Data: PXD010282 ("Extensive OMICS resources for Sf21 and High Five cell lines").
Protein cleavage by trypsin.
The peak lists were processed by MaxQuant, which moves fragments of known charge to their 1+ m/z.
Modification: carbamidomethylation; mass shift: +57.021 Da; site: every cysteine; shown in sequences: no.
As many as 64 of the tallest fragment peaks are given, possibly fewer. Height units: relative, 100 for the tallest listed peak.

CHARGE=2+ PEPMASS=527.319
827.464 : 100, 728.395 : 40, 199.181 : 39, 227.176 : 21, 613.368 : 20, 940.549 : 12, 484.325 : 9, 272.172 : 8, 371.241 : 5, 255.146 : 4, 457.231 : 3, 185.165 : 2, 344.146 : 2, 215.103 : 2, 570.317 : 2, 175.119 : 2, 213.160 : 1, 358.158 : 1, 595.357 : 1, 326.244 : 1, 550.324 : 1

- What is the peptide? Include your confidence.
  1. IIVDEIVPR	0.99

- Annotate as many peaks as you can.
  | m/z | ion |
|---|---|
| 827.464 | y7 |
| 728.395 | y6 |
| 199.181 | a2 |
| 227.176 | b2 |
| 613.368 | y5 |
| 940.549 | y8 |
| 484.325 | y4 |
| 272.172 | y2 |
| 371.241 | y3 |
| 255.146 | y2-NH3 |
| 457.231 | int. IVDE |
| 185.165 | int. IV-CO |
| 344.146 | int. VDE |
| 215.103 | int. VD |
| 570.317 | b5 |
| 175.119 | y1 |
| 213.160 | int. IV |
| 595.357 | y5-H2O |
| 326.244 | b3 |

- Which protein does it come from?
  Zinc finger MYM-type protein 3 isoform X1 (LOC113499467, A0A7E5W553, Trichoplusia ni), residues 610 to 618.